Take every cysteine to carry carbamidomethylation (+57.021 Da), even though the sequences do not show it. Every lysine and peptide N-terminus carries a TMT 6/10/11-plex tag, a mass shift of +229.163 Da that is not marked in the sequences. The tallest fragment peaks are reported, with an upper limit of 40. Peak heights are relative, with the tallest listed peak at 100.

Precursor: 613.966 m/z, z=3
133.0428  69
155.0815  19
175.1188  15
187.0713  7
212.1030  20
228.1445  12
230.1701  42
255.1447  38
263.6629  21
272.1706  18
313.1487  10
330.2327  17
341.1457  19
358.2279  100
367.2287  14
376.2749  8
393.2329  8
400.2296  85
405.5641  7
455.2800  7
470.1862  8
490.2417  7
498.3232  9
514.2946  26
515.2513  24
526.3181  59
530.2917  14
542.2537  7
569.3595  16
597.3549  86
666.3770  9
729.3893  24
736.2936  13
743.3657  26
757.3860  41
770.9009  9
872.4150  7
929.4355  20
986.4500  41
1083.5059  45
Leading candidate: QPAACPGGEEVDGAPR 0.99
Monoisotopic mass: 1838.8784 Da | Cleavages seen: 13 of 15 | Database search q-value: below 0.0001 | Protein: General transcription factor 3C polypeptide 2 (GTF3C2, Q8WUA4) | Residues: 229-244 | Protein's organism: Homo sapiens | Measured neutral mass: 1838.876 Da | Order taken from the database: E10-V11, G13-A14
Ions assigned:
133.0428 → imm(C(cam))
155.0815 → int. PG
175.1188 → y1
187.0713 → int. GE
212.1030 → int. PGG
230.1701 → intact tag
255.1447 → y2-NH3
272.1706 → y2
330.2327 → a1
341.1457 → int. PGGE
358.2279 → b1
400.2296 → y4
455.2800 → b2
470.1862 → int. PGGEE
498.3232 → a3
515.2513 → y5
526.3181 → b3
542.2537 → y11++
569.3595 → a4
597.3549 → b4
729.3893 → a5
743.3657 → y7
757.3860 → b5
872.4150 → y8
929.4355 → y9
986.4500 → y10
1083.5059 → y11

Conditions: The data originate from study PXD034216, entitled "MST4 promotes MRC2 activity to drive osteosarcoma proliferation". The sample is from Homo sapiens. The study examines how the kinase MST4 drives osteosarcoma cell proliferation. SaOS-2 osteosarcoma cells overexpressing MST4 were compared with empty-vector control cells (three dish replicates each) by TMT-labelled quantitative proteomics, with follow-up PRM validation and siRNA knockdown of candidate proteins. Experimental condition: strain: SaOS-2; material: osteosarcoma cells; tmt mix: MST4 overexpression and empty vector control, three replicates each. Peptides were generated by digestion with trypsin. Acquisition details: instrument Orbitrap Fusion, fragmentation HCD.